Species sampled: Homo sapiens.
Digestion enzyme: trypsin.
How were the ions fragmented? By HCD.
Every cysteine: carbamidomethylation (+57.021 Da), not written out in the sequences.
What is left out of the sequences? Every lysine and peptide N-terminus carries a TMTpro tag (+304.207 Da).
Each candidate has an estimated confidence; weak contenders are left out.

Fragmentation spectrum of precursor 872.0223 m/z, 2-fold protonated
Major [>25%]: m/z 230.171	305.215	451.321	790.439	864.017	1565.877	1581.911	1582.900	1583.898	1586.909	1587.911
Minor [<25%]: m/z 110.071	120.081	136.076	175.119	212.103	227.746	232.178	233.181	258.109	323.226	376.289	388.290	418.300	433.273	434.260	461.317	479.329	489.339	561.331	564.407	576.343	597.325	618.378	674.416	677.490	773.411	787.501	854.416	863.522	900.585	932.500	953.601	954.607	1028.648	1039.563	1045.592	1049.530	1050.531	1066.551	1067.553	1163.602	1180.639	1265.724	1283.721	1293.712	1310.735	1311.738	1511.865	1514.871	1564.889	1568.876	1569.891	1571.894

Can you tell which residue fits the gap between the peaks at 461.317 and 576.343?
gap=115.026; residue=aspartate (D); residue mass=115.027

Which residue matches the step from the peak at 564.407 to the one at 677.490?
A residue mass of 113.084, that of leucine or isoleucine (L/I), matches the observed gap of 113.083.

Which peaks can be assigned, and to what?
y1 +K at 451.321 | y2 +I at 564.407 | y3 +L at 677.490 | y5 +FE at 953.601 | b1 +R at 461.317 | b2 +D at 576.343 | b4 +VD at 790.439 | b6 +FE at 1066.551 | b4-NH3 at 773.411 | b6-NH3 at 1049.530 | immonium F at 120.081 | tag ion at 305.215

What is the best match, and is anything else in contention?
RDVDFELIK
Reliability: 99%

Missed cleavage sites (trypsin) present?
Yes; the enzyme missed 1, after R1.